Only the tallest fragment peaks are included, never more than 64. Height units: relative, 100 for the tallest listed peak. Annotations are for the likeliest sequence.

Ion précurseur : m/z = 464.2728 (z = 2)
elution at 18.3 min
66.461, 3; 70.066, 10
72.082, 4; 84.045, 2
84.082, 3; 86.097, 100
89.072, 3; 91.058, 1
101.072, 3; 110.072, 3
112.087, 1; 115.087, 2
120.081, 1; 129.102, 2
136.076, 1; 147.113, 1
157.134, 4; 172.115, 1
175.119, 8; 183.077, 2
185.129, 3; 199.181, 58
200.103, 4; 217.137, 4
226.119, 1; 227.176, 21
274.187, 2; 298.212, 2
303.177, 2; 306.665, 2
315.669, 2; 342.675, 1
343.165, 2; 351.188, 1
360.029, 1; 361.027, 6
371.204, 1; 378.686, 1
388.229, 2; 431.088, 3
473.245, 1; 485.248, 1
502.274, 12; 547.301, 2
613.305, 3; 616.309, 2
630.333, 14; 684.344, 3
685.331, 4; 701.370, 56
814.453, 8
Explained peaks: imm. L/I (86.10); a2 (199.18); y6 (701.37); b2 (227.18); y5 (630.33); y4 (502.27); y1 (175.12); y7 (814.45); imm. V (72.08); AQ internal (200.10); LA-CO internal (157.13); y5-NH3 (613.31); y6-NH3 (684.34); imm. Q (101.07); LA internal (185.13); y3 (388.23); imm. Q-NH3 (84.05); y5++ (315.67); y2 (274.19); b3 (298.21); imm. R-NH3 (112.09); y4-NH3 (485.25); y6-NH3++ (342.68); y6++ (351.19); y3-NH3 (371.20)
Match: LLAQNNVR (secure, 99%)
Mods: none; Formula: C39H70N14O12; Theoretical neutral mass: 926.5298 Da; Precursor mass error: +1.4 ppm; Bond coverage: 7 of 7; From protein: Cell shape-determining protein MreC (Pden_4033, A1B9A5); Residues: 107-114; Protein's organism: Paracoccus denitrificans; Observed mass: 926.531 Da

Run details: Derived from Paracoccus denitrificans PD1222. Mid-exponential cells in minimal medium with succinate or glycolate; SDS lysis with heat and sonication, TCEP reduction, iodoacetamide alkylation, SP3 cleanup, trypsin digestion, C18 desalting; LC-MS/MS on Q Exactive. The sample: strain: PD1222; material: cells; time: mid-exponential phase; extract: SDS lysate, tryptic peptides (SP3). Protein cleavage by trypsin. The experiment used Q Exactive as its mass spectrometer.